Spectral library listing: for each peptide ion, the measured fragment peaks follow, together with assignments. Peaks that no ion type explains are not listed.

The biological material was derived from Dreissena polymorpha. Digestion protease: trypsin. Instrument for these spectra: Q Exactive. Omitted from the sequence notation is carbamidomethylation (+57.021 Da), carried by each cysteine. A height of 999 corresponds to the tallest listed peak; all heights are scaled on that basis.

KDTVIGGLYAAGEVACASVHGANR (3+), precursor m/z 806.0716
175.119 325 y1
226.118 202 b2-H2O
228.135 135 int(IGG)
244.129 316 b2
277.643 173 y5++
417.219 511 y4
486.229 139 y9++
521.745 126 y10++
554.281 602 y5
557.331 147 b5
653.350 141 y6
735.352 132 y15++
740.379 476 y7
811.414 448 y8
930.451 172 y19++
947.519 165 b9
971.447 688 y9
1018.551 226 b10
1042.485 999 y10
1089.590 169 b11
1141.554 360 y11
1270.616 137 y12
1275.665 300 b13
1327.618 586 y13
1398.659 209 y14
1469.705 169 y15
Estimated confidence: 99%